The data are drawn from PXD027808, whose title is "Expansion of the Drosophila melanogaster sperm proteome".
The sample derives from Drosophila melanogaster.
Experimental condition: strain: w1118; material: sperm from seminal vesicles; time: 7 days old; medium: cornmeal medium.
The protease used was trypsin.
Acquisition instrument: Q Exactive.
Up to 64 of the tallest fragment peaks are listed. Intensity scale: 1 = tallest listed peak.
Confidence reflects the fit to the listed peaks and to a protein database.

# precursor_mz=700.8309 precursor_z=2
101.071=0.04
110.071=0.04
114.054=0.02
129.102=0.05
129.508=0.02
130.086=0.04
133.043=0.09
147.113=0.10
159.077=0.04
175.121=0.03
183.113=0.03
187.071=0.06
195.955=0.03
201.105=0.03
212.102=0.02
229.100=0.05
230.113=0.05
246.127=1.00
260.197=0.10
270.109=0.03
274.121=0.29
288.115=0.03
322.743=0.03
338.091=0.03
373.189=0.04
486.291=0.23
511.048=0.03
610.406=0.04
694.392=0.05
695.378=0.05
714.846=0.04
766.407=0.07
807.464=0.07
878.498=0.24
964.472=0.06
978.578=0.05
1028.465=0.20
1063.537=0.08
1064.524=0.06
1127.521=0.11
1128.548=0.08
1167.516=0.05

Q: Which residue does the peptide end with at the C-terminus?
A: Residue: lysine (K).

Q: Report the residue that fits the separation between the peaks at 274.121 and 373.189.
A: A difference of 99.068 is observed; it matches valine (V), residue mass 99.068.

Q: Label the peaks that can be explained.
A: 147.113 -> y1, 260.197 -> y2, 766.407 -> y6, 1028.465 -> y8, 274.121 -> b2, 373.189 -> b3, 129.102 -> y1-H2O, 130.086 -> y1-NH3, 964.472 -> y8-CH4SO, 1063.537 -> y9-CH4SO, 133.043 -> a1, 246.127 -> a2, 101.071 -> immonium Q

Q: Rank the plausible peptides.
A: C[+57.0215]IVDM[+15.9949]TYQNLK
ID confidence: very high
Lower-ranked matches: -

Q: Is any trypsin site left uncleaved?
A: No missed sites.

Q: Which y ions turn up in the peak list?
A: y1, y2, y6 and y8.